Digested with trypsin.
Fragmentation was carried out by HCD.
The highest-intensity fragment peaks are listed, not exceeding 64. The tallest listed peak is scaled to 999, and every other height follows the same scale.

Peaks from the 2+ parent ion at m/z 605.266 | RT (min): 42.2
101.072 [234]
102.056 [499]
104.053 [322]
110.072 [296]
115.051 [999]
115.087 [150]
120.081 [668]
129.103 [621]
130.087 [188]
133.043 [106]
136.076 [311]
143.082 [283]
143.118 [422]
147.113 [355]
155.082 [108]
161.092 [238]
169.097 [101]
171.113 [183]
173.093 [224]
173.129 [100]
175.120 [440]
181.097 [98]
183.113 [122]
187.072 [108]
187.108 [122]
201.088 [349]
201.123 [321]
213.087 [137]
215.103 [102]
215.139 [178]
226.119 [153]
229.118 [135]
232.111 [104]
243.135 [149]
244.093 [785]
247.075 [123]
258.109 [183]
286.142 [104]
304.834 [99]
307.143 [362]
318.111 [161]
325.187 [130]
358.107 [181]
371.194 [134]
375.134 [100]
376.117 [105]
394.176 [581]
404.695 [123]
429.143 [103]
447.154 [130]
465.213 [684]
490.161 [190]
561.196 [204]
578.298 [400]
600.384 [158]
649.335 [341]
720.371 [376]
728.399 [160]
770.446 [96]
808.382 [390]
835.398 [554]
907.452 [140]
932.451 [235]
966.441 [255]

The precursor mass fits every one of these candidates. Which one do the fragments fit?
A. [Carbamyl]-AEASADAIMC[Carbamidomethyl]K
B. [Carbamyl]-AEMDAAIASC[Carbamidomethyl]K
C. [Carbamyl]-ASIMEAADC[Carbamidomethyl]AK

Option: B; peptide: [Carbamyl]-AEMDAAIASC[Carbamidomethyl]K. Number of matched b and y ions: 7 for A, 14 for B and 2 for C.

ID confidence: very high, 99%
Interpreted peaks:
mz,ion
147.113,y1
307.143,y2
394.176,y3
465.213,y4
578.298,y5
649.335,y6
720.371,y7
835.398,y8
966.441,y9
115.051,b1
244.093,b2
375.134,b3
490.161,b4
561.196,b5
129.103,y1-18
130.087,y1-17
115.087,internal AA-28
143.082,internal AA
187.072,internal DA
247.075,internal MD
258.109,internal DAA
318.111,internal MDA
358.107,internal EMD-18
371.194,internal DAAI
376.117,internal EMD
447.154,internal EMDA
102.056,imm(E)
104.053,imm(M)
133.043,imm(C(cam))